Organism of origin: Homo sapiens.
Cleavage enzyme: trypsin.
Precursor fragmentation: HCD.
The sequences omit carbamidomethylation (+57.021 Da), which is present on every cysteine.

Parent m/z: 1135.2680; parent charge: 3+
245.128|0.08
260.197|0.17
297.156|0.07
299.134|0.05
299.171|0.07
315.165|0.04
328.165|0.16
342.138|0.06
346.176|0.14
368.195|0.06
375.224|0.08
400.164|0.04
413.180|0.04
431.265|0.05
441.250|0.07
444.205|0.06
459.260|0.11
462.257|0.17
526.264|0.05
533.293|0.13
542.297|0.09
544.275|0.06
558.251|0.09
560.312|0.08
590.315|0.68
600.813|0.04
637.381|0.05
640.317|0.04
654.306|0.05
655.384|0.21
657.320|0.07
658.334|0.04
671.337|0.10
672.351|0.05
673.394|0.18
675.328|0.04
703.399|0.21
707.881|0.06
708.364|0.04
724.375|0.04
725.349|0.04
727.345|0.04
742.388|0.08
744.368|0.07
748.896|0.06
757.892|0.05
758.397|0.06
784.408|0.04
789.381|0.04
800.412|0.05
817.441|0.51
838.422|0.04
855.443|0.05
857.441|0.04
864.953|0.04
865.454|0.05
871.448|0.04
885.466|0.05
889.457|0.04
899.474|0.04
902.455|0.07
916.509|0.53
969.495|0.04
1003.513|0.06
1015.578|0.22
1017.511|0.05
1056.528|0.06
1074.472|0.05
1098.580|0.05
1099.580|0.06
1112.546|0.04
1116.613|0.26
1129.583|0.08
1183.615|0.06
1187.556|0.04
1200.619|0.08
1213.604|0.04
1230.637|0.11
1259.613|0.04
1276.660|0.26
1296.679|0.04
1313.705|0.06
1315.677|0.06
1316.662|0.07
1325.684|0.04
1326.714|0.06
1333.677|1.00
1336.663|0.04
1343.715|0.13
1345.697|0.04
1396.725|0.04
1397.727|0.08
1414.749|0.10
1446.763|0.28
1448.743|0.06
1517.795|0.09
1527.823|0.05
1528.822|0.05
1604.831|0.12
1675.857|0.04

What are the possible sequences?
LTPFTISENLNLALNSASAIGCTVVNIGASDLK, 0.99

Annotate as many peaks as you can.
260.197 [y2], 375.224 [y3], 462.257 [y4], 533.293 [y5], 590.315 [y6], 703.399 [y7], 817.441 [y8], 916.509 [y9], 1015.578 [y10], 1276.660 [y12], 1333.677 [y13], 1446.763 [y14], 1517.795 [y15], 1604.831 [y16], 1675.857 [y17], 459.260 [b4], 560.312 [b5], 673.394 [b6], 889.457 [b8], 1003.513 [b9], 1230.637 [b11], 1343.715 [b12], 1414.749 [b13], 800.412 [y8-NH3], 899.474 [y9-NH3], 1315.677 [y13-H2O], 1316.662 [y13-NH3], 658.334 [y13-H2O++], 441.250 [b4-H2O], 542.297 [b5-H2O], 655.384 [b6-H2O], 871.448 [b8-H2O], 1098.580 [b10-H2O], 1099.580 [b10-NH3], 1213.604 [b11-NH3], 1397.727 [b13-NH3], 431.265 [a4], 1129.583 [precursor-NH3+++], 245.128 [PF internal], 297.156 [LNS-H2O internal], 299.171 [NLA internal], 315.165 [LNS internal], 328.165 [TPF-H2O internal], 346.176 [TPF internal], 444.205 [ISEN internal]

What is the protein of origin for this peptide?
Plastin-1 (PLS1, Q14651), residues 187 to 219.